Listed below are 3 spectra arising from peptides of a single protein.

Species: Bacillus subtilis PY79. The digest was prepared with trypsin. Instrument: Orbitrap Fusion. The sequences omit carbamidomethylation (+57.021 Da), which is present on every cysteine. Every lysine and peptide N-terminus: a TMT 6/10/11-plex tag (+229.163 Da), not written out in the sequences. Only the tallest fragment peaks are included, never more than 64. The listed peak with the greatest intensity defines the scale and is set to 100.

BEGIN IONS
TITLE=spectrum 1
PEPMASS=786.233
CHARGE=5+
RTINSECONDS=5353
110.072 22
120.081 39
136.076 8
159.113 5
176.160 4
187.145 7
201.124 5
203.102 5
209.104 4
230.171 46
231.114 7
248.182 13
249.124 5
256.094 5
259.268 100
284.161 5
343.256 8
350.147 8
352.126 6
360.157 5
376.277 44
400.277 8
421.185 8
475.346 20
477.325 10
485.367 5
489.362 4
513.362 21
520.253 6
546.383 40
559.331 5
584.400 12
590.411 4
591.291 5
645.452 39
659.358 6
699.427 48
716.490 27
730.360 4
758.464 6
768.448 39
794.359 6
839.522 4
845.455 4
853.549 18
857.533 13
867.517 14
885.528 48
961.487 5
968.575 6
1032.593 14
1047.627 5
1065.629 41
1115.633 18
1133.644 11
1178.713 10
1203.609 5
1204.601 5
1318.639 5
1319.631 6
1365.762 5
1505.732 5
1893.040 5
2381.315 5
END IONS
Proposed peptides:
1. IGIADSVFTISVNGEKNTEVTDIPDHAVAVK (prob. 90%)
Explained peaks: {"y(1)+": 376.277, "y(2)+": 475.346, "y(3)+": 546.383, "y(4)+": 645.452, "y(5)+": 716.490, "y(6)+": 853.549, "y(7)+": 968.575, "y(8)+": 1065.629, "y(9)+": 1178.713, "y(18)+": 2381.315, "b(1)+": 343.256, "b(2)+": 400.277, "b(3)+": 513.362, "b(4)+": 584.400, "b(5)+": 699.427, "b(7)+": 885.528, "b(8)+": 1032.593, "b(9)+": 1133.644, "y(8)-H2O+": 1047.627, "b(6)-H2O+": 768.448, "b(7)-H2O+": 867.517, "b(9)-H2O+": 1115.633, "a(3)+": 485.367, "a(7)+": 857.533, "int(IS)": 201.124, "int(HA)": 209.104, "int(FT-H2O)": 231.114, "int(FT)": 249.124, "int(PDH)": 350.147, "int(PDHA)": 421.185, "int(PDHAV)": 520.253, "int(PDHAVA)": 591.291, "Imm-H": 110.072, "Imm-F": 120.081, "intact tag": 230.171}

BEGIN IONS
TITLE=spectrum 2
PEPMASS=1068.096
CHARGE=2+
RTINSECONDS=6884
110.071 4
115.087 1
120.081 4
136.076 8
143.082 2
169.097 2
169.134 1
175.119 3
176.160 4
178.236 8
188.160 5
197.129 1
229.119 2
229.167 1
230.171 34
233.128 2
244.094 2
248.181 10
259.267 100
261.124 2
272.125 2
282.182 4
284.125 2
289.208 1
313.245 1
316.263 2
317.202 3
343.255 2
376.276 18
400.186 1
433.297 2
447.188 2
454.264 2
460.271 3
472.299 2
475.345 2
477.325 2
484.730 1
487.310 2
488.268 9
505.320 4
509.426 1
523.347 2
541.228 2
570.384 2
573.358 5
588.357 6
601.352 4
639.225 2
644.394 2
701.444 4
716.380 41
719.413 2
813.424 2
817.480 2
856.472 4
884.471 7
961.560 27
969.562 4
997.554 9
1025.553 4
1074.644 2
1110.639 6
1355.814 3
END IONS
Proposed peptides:
1. SGNIDPALIPYIM(+15.99)EK (prob. 99%)
Explained peaks: {"y(1)+": 376.276, "y(2)+": 505.320, "y(6)+": 1025.553, "b(1)+": 317.202, "b(3)+": 488.268, "b(4)+": 601.352, "b(5)+": 716.380, "b(7)+": 884.471, "b(8)+": 997.554, "b(9)+": 1110.639, "y(2)-H2O+": 487.310, "y(3)-CH4SO+": 588.357, "y(4)-CH4SO+": 701.444, "y(6)-CH4SO+": 961.560, "y(7)-CH4SO+": 1074.644, "y(10)-CH4SO+": 1355.814, "a(1)+": 289.208, "a(3)+": 460.271, "a(4)+": 573.358, "a(7)+": 856.472, "a(8)+": 969.562, "int(PAL)": 282.182, "int(DPA)": 284.125, "int(GNID)": 400.186, "Imm-Y": 136.076, "intact tag": 230.171}

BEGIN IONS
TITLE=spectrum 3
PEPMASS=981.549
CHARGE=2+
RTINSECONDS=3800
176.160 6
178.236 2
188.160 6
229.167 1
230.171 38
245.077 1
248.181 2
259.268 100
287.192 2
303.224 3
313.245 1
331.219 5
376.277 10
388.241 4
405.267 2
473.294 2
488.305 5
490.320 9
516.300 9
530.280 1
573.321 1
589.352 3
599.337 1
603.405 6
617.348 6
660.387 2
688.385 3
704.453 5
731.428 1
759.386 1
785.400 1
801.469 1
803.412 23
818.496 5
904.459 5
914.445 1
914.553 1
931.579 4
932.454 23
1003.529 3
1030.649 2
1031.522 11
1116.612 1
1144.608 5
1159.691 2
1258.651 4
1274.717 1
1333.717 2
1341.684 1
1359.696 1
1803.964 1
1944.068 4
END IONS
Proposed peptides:
1. TGQTADEVLNTLNK (prob. 99%)
Explained peaks: {"y(1)+": 376.277, "y(2)+": 490.320, "y(3)+": 603.405, "y(4)+": 704.453, "y(5)+": 818.496, "y(6)+": 931.579, "y(7)+": 1030.649, "y(8)+": 1159.691, "y(9)+": 1274.717, "b(1)+": 331.219, "b(2)+": 388.241, "b(3)+": 516.300, "b(4)+": 617.348, "b(5)+": 688.385, "b(6)+": 803.412, "b(7)+": 932.454, "b(8)+": 1031.522, "b(9)+": 1144.608, "b(10)+": 1258.651, "b(11)+": 1359.696, "y(2)-NH3+": 473.294, "y(5)-NH3+": 801.469, "y(6)-NH3+": 914.553, "b(4)-H2O+": 599.337, "b(6)-H2O+": 785.400, "b(7)-H2O+": 914.445, "b(11)-H2O+": 1341.684, "a(1)+": 303.224, "a(3)+": 488.305, "a(4)+": 589.352, "a(5)+": 660.387, "a(7)+": 904.459, "a(8)+": 1003.529, "a(9)+": 1116.612, "int(DE)": 245.077, "intact tag": 230.171}

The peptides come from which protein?
Acetate kinase (ackA, P37877).

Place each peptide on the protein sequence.
IGIADSVFTISVNGEKNTEVTDIPDHAVAVK (35-65), SGNIDPALIPYIMEK (240-254), TGQTADEVLNTLNK (255-268).

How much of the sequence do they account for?
15% of the protein: 60 of 395 residues.